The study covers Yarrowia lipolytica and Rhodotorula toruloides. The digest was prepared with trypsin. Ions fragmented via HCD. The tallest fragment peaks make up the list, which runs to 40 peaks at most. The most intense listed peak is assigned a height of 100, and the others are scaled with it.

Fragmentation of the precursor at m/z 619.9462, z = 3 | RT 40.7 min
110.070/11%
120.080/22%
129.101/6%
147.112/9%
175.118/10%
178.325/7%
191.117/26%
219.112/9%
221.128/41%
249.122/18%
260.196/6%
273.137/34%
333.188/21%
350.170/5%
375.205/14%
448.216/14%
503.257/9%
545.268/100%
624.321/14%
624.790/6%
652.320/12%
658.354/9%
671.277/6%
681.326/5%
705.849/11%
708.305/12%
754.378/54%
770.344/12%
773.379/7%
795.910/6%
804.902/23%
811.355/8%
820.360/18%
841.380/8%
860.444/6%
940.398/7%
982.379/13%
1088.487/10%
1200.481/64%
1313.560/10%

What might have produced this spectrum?
AFEEGHVADEDIPDSAR
Est. probability: 0.99
Next best: nothing close

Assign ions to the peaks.
imm. H (110.070), imm. F (120.080), y1 (175.118), a2 (191.117), b2 (219.112), y5^2 (273.137), y3 (333.188), y4 (448.216), y5 (545.268), y6 (658.354), b6 (671.277), b7 (770.344), y7 (773.379), y15-H2O^2 (811.355), y15^2 (820.360), b8 (841.380), y10 (1088.487), b11 (1200.481), b12 (1313.560)

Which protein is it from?
PARP-type domain-containing protein (AAT19DRAFT_16651, A0A2T0A3Y2, Rhodotorula toruloides), residues 88 to 104; number of other genes with the same peptide: 1.

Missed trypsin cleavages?
Missed sites: 0.